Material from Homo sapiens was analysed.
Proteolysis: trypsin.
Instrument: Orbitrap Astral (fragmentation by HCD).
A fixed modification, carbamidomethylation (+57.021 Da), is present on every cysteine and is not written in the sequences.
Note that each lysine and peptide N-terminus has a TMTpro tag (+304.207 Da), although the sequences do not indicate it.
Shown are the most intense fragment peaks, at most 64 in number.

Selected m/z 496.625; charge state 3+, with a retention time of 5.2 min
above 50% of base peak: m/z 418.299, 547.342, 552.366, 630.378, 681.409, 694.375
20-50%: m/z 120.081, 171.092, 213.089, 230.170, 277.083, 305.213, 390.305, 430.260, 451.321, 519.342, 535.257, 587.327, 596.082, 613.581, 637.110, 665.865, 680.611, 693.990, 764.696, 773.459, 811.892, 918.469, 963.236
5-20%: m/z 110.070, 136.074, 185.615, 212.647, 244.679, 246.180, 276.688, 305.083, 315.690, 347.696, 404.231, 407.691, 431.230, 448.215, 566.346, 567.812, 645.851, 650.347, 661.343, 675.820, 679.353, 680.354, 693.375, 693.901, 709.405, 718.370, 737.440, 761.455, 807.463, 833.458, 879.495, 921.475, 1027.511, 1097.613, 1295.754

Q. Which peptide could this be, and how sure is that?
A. LEM(+15.99)IETK
Confidence: 0.99
Could also be: -

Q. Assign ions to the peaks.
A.
y1+	451.321
y2+	552.366
y2++	276.688
y3+	681.409
b1+	418.299
b2+	547.342
b3+	694.375
b4+	807.463
b3-CH4SO+	630.378
a1+	390.305
a2+	519.342
intact tag	305.213

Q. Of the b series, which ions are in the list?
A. b1, b2, b3 and b4.

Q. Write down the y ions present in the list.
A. y1, y2 and y3.